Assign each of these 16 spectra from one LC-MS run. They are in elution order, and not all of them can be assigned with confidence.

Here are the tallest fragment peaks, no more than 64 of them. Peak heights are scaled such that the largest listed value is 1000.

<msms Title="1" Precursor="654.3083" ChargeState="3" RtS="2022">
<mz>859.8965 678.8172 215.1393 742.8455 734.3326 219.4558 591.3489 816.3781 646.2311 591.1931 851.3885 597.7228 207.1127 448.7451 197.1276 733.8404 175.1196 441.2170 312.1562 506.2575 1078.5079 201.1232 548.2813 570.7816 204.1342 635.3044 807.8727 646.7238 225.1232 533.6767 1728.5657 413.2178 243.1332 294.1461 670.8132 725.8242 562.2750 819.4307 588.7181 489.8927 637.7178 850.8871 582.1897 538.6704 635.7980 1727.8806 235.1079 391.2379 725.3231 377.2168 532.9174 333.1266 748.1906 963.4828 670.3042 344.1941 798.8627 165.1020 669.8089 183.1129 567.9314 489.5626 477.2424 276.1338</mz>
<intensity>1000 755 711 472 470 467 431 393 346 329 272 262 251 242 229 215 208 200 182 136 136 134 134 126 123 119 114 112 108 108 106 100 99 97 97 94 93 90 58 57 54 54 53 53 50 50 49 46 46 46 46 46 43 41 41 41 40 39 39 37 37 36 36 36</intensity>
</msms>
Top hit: ELSFQSEEDRK[+57.0215]NHER
Assignment confidence: 0.70
Next best: n/a
Identified fragments:
y13^2: 859.90
y10^2: 678.82
a2: 215.14
y11^2: 742.85
y11-NH3^2: 734.33
y12^2: 816.38
y13-NH3^2: 851.39
internal SF-CO: 207.11
y6^2: 448.75
y11-H2O^2: 733.84
y1: 175.12
y3: 441.22
b3-H2O: 312.16
y7^2: 506.26
internal LS: 201.12
y8^2: 570.78
y9^2: 635.30
y12-NH3^2: 807.87
b2-H2O: 225.12
b2: 243.13
y8-NH3^2: 562.28
y13-H2O^2: 850.89
internal SF: 235.11
y10-NH3^2: 670.30
y10-H2O^2: 669.81
internal LS-H2O: 183.11
b4: 477.24
internal FQ: 276.13

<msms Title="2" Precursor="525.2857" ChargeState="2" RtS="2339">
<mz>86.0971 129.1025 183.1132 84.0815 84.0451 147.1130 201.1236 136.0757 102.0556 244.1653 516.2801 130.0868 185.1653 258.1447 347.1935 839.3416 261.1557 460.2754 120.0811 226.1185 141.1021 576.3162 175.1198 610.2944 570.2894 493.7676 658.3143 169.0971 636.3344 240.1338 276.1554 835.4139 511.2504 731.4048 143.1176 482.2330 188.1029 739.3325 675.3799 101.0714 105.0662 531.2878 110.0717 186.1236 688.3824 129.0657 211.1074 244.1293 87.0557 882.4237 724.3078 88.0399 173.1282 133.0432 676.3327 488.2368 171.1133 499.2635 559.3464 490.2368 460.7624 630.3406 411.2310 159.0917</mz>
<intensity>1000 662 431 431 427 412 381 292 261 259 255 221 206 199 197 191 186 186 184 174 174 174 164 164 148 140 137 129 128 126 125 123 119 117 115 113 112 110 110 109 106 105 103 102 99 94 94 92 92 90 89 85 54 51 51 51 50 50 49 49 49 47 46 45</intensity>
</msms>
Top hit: EVK[+57.0215]DFLNK
Assignment confidence: 0.75
Next best: n/a
Identified fragments:
immonium L/I: 86.10
y1-H2O: 129.10
immonium K-NH3: 84.08
immonium E-H2O: 84.05
y1: 147.11
a2: 201.12
a1: 102.06
p-H2O^2: 516.28
y1-NH3: 130.09
y2: 261.16
immonium F: 120.08
b5-H2O: 658.31
y5: 636.33
b4-H2O: 511.25
b2-H2O: 211.11
y2-NH3: 244.13
immonium N: 87.06
immonium D: 88.04
b5: 676.33
y7^2: 460.76
y6^2: 411.23

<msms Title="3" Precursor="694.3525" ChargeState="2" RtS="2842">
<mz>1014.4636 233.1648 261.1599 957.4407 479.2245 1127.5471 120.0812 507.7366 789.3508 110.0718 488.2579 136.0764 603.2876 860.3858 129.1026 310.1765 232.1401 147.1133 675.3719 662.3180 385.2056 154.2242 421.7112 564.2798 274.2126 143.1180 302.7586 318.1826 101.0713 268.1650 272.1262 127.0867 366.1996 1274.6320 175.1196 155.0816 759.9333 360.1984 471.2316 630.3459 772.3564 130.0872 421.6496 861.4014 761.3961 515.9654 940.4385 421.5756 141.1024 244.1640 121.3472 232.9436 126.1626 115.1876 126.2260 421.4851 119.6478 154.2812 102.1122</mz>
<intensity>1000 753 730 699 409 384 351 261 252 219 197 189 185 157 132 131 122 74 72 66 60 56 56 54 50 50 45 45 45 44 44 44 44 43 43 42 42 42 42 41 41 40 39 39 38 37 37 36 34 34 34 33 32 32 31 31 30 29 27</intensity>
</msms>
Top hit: IFLGPAE[+57.0215]DQQGR
Assignment confidence: 0.75
Next best: n/a
Identified fragments:
y9: 1014.46
a2: 233.16
b2: 261.16
y8: 957.44
y8^2: 479.22
y10: 1127.55
immonium F: 120.08
y9^2: 507.74
y6: 789.35
y4: 488.26
y5: 603.29
y7: 860.39
y2: 232.14
y10^2: 564.28
internal FLG: 318.18
immonium Q: 101.07
internal LGP: 268.17
internal GP-CO: 127.09
y11: 1274.63
y1: 175.12
internal GP: 155.08
y3: 360.20
y4-NH3: 471.23

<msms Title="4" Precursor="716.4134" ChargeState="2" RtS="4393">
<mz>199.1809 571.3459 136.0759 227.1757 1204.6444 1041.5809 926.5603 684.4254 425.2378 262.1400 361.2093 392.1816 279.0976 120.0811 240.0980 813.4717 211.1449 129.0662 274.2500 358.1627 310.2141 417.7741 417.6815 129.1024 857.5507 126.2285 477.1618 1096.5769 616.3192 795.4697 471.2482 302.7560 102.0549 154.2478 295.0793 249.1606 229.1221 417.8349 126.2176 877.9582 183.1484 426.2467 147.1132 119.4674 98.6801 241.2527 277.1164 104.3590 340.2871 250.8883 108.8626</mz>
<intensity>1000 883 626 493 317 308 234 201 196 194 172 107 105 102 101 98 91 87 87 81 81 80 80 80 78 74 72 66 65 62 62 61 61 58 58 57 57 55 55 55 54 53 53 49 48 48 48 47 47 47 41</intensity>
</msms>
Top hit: LLYDLELPLVDK isolated at M+1
Assignment confidence: 0.99
Next best: n/a
Share of listed intensity explained: 76%; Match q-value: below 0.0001; Order taken from the database: P8-L9
Identified fragments:
a2: 199.18
y5: 571.35
immonium Y: 136.08
b2: 227.18
y10: 1204.64
y9: 1041.58
y8: 926.56
y6: 684.43
internal PLVD: 425.24
y2: 262.14
y3: 361.21
internal LYD: 392.18
internal YD: 279.10
y7: 813.47
internal LP: 211.14
internal DLE: 358.16
internal PLV: 310.21
y1-H2O: 129.10
y7-H2O: 795.47
internal DLEL: 471.25
immonium E: 102.05
internal LP-CO: 183.15
y1: 147.11

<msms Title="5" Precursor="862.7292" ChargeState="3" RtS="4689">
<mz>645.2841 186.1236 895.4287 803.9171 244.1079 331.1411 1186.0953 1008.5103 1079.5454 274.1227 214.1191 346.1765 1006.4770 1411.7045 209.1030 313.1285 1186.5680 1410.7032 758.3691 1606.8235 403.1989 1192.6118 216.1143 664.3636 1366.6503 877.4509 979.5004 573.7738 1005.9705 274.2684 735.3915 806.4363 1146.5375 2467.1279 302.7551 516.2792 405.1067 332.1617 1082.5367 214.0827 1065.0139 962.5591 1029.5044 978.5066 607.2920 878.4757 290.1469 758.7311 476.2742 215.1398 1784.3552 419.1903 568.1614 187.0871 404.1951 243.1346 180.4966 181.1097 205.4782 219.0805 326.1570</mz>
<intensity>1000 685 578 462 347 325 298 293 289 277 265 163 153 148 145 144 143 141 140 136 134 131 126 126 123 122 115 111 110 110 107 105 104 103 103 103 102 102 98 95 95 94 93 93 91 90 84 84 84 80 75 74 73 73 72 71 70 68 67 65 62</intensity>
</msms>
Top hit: GWSMLC[+57.0215]EDPVSMLALHIPEEDR isolated at M+1
Assignment confidence: 0.90
Next best: n/a
Share of listed intensity explained: 52%; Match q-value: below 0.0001; Order taken from the database: G1-W2, M4-L5, C6-D8, P9-V10, S11-L13, P18-E19, D21-R22
Identified fragments:
y5: 645.28
y7: 895.43
y14^2: 803.92
b2: 244.11
b3: 331.14
y8: 1008.51
y9: 1079.55
internal LC[+57.0215]: 274.12
y17^2 isotope: 1006.48
y12 isotope: 1411.70
b3-H2O: 313.13
y12: 1410.70
y6: 758.37
y14: 1606.82
internal SMLA: 403.20
a2: 216.11
y17^2: 1005.97
internal C[+57.0215]ED: 405.11
internal SML: 332.16
y2: 290.15
y3: 419.19
internal SM: 219.08

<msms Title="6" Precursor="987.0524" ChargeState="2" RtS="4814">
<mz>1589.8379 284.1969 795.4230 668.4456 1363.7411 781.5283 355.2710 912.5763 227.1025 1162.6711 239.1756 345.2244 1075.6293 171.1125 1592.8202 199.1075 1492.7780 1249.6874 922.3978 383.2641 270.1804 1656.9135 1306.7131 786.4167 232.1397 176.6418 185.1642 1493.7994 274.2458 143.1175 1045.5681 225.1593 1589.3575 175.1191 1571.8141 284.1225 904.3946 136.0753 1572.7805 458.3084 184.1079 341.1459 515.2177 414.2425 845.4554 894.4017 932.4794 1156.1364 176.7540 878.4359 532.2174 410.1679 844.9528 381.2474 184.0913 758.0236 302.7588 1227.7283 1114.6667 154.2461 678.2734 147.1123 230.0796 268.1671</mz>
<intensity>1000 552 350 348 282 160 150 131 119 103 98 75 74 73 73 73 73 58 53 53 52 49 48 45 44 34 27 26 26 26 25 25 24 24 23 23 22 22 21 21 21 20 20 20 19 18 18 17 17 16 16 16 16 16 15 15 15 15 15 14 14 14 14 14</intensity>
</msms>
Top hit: LGLVPEGGSSYMLPLILGR isolated at M+1
Assignment confidence: 0.99
Next best: n/a
Share of listed intensity explained: 83%; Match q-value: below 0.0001; Order taken from the database: L1-G2, P14-L15
Identified fragments:
y15: 1589.84
b3: 284.20
y15^2: 795.42
y6: 668.45
y13: 1363.74
y7: 781.53
a4: 355.27
y8: 912.58
internal PE: 227.10
y10: 1162.67
y3: 345.22
y9: 1075.63
b2: 171.11
internal PE-CO: 199.11
y14: 1492.78
y11: 1249.69
b4: 383.26
internal GLV: 270.18
y12: 1306.71
y15-H2O^2: 786.42
y2: 232.14
a2: 143.12
y1: 175.12
y15-H2O: 1571.81
internal PEG: 284.12
immonium Y: 136.08
y4: 458.31
internal PEGG: 341.15
y16^2 isotope: 845.46
y16^2: 844.95

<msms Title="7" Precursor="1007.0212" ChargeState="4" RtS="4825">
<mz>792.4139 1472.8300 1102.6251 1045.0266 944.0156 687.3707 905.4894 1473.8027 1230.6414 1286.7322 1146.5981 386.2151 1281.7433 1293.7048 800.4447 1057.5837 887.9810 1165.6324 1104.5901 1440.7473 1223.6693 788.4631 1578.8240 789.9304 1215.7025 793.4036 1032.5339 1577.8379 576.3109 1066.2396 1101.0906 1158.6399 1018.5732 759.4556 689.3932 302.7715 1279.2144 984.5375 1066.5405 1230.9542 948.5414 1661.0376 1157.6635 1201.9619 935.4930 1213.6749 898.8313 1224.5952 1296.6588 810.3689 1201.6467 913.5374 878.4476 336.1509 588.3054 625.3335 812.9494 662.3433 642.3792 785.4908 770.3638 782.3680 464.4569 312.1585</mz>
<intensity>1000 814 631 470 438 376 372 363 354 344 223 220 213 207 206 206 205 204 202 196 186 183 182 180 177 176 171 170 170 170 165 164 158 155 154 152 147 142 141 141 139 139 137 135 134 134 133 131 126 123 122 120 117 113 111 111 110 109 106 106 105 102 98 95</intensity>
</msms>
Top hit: AYTSYELTC[+57.0215]LQHLELSGGLPLVHFQFLLPTAHPNR isolated at M+2
Assignment confidence: 0.85
Next best: n/a
Share of listed intensity explained: 32%; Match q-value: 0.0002; Order taken from the database: A1-T3, S4-Y5, E6-E14, G17-L19, P20-V22, P29-H32, P33-R35
Identified fragments:
y7: 792.41
y16^2: 944.02
y8: 905.49
y30^3: 1146.60
y3: 386.22
y11: 1293.70
y19^2: 1057.58
y10: 1165.63
y12: 1440.75
y13: 1577.84
y20^2: 1101.09
y9: 1018.57
y21^2: 1157.66
y16-NH3^2: 935.49
y22-NH3^2: 1213.67
b7-H2O: 810.37
b3: 336.15
b13-NH3^2: 782.37

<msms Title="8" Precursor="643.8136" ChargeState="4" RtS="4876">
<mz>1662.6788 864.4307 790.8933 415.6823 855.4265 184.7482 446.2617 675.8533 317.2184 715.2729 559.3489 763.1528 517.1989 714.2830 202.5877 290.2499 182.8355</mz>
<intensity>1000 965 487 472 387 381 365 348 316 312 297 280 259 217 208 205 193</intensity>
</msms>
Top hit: WNTDNTLFTEVAVQDQLLEGLK, carrying a potassium ion in place of a proton (+37.956 Da) at an undetermined site
Assignment confidence: 0.40
Next best: n/a
Identified fragments:
y15^2: 864.43
y14^2: 790.89
y15-H2O^2: 855.43
y4: 446.26
y12^2: 675.85
y3: 317.22
b6-NH3: 715.27
y5: 559.35
b4: 517.20
b6-H2O: 714.28

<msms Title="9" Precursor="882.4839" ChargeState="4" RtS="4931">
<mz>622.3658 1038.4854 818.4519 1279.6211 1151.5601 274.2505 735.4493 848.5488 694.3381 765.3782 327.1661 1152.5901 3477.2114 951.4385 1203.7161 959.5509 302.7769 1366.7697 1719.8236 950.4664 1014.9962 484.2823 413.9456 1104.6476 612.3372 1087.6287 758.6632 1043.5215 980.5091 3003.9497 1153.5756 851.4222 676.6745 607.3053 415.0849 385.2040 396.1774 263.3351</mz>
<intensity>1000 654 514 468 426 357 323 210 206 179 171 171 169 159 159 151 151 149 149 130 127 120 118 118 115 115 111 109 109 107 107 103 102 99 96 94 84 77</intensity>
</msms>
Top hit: SPVDGGDDGLTLAHVLATPTQLYVQQLLPHLQK isolated at M+2
Assignment confidence: 0.60
Next best: n/a
Identified fragments:
y5: 622.37
y6: 735.45
b16-H2O^2: 765.38
internal PTQ: 327.17
y10: 1203.72
y11: 1366.77
b20-H2O^2: 950.47
b21-NH3^2: 1015.00
y9: 1104.65
y9-NH3: 1087.63
b18-H2O^2: 851.42

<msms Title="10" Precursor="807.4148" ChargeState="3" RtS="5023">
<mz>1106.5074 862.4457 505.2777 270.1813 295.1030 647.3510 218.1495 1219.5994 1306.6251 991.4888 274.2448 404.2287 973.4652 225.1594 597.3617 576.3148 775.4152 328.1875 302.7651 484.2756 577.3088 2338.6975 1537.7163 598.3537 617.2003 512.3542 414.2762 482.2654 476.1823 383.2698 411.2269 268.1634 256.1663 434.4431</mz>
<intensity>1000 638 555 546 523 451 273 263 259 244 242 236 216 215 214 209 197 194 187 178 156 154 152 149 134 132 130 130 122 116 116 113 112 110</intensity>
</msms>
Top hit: GVILDVLTAAC[+57.0215]SLDESQAATWAK isolated at M+1
Assignment confidence: 0.99
Next best: n/a
Share of listed intensity explained: 68%; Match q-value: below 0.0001; Order taken from the database: G1-I3, D5-V6, L7-A9, A10-C11, A22-K23
Identified fragments:
y10: 1106.51
y8: 862.45
y4: 505.28
b3: 270.18
y6: 647.35
y2: 218.15
y11: 1219.60
y12: 1306.63
y9: 991.49
y3: 404.23
y9-H2O: 973.47
b6: 597.36
y5: 576.31
y7: 775.42
internal LDV: 328.19
y14: 1537.72
internal C[+57.0215]SLD: 476.18
b4: 383.27

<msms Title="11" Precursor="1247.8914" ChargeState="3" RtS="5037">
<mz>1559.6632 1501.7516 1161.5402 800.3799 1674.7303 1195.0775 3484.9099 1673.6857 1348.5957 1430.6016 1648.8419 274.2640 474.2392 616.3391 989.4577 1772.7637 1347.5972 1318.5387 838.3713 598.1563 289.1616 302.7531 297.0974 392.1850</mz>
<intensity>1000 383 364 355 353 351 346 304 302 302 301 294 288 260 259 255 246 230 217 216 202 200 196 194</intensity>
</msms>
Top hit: DEDNDYIVDHTIIM[+15.9949]YLVNPDGEFVDYYGQNR isolated at M+3
Assignment confidence: 0.85
Next best: n/a
Share of listed intensity explained: 49%; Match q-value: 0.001; Order taken from the database: D1-I12, I13-L16, P19-D20, G21-E22, F23-D25, G28-Q29, N30-R31
Identified fragments:
y13: 1559.66
y9: 1161.54
y6: 800.38
y14: 1673.69
y11 isotope: 1348.60
b12: 1430.60
y4: 474.24
y15: 1772.76
y11: 1347.60
y2: 289.16

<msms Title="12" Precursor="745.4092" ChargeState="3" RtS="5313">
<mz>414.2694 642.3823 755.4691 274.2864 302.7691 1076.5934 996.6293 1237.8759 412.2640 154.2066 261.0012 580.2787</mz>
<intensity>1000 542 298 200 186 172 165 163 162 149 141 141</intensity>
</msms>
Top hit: LYNNITFEELGALLDIPAVK isolated at M+1
Assignment confidence: 0.55
Next best: n/a
Identified fragments:
y4: 414.27
y6: 642.38
y7: 755.47

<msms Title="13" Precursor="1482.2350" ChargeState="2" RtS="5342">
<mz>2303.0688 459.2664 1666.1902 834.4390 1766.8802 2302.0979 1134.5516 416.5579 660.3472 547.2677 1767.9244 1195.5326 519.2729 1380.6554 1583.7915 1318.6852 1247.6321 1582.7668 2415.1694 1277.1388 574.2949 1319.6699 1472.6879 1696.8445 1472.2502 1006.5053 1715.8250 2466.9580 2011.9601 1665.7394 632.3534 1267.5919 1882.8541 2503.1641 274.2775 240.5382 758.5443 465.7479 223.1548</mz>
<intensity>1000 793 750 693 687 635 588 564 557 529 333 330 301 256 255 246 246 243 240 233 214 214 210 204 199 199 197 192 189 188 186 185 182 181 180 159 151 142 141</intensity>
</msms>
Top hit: VFYHLGSFEDALTYALGAGDLFDVNAR isolated at M+2
Assignment confidence: 0.90
Next best: n/a
Share of listed intensity explained: 54%; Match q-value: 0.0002; Order taken from the database: V1-H4, G6-D10, A11-L12, T13-Y14, G17-A18, G19-D20, L21-F22, V24-R27
Identified fragments:
y4: 459.27
y7: 834.44
y17: 1766.88
y22: 2302.10
y11: 1134.55
b5: 660.35
b4: 547.27
b10: 1195.53
a4: 519.27
y13: 1318.69
y12: 1247.63
y15: 1582.77
y23: 2415.17
y5: 574.29
p-NH3^2: 1472.69
y9: 1006.51
a5: 632.35
b23: 2503.16

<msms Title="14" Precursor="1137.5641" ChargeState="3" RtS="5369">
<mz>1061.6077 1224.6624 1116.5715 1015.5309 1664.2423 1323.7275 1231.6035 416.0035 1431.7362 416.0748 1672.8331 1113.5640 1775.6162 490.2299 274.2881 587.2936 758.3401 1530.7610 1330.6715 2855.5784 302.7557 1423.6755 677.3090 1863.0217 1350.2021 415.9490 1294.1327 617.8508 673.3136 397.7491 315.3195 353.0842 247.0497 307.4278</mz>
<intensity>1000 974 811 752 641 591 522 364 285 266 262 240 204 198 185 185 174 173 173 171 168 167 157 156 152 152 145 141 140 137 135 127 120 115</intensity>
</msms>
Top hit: DGIDYFIDIMPALHNYVTVDTPAFLSNPNR isolated at M+2
Assignment confidence: 0.90
Next best: n/a
Share of listed intensity explained: 31%; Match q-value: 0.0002; Order taken from the database: D1-M10, P11-Y16, P22-L25, S26-R30
Identified fragments:
y10: 1116.57
y9: 1015.53
y11: 1231.60
y13: 1431.74
y20^2: 1113.56
y5: 587.29
y14: 1530.76
y12: 1330.67

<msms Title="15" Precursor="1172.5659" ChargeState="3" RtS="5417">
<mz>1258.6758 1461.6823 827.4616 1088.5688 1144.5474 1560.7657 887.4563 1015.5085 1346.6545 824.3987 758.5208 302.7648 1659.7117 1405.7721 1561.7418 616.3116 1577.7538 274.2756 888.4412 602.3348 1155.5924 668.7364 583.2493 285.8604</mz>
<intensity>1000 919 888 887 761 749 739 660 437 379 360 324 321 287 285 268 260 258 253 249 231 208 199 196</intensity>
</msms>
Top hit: TSYDC[+57.0215]ILFPTADGWLTIVDTTEQGDLDQALR isolated at M+1
Assignment confidence: 0.60
Next best: n/a
Identified fragments:
y13: 1461.68
y10: 1144.55
y14: 1560.77
y8: 887.46
y9: 1015.51
y12: 1346.65
y5: 602.33

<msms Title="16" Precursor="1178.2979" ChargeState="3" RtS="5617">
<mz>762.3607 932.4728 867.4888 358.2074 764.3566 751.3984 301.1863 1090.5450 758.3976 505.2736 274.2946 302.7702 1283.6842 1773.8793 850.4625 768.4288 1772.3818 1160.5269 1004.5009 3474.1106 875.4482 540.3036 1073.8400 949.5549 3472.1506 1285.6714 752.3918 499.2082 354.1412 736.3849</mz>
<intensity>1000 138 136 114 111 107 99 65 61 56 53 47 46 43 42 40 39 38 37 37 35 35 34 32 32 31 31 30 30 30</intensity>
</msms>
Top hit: ENQIALVVVGPEDPLALGLGDVLQSAGIPC[+57.0215]FGPGK isolated at M+2
Assignment confidence: 0.85
Next best: ENQIALVVVGPEDPLALGLGDVLQ[+0.9840]SAGIPC[+57.0215]FGPGK isolated at M+1, 0.05
Share of listed intensity explained: 71%; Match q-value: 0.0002; Order taken from the database: E1-V7, V9-Q24, S25-A26, P29-C30, P33-K35
Identified fragments for the leading candidate:
y7: 762.36
y9: 932.47
b8: 867.49
y4: 358.21
b7-NH3: 751.40
y3: 301.19
y11: 1090.55
y5: 505.27
b8-NH3: 850.46
b7: 768.43
y8: 875.45
b3-H2O: 354.14

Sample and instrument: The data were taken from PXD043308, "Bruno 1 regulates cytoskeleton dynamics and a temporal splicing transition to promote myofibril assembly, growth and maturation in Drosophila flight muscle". The sample comes from Drosophila melanogaster. Sample conditions: material: flight muscle. Cleavage enzyme: trypsin. For these measurements the instrument was Q Exactive HF and fragmentation was done by HCD.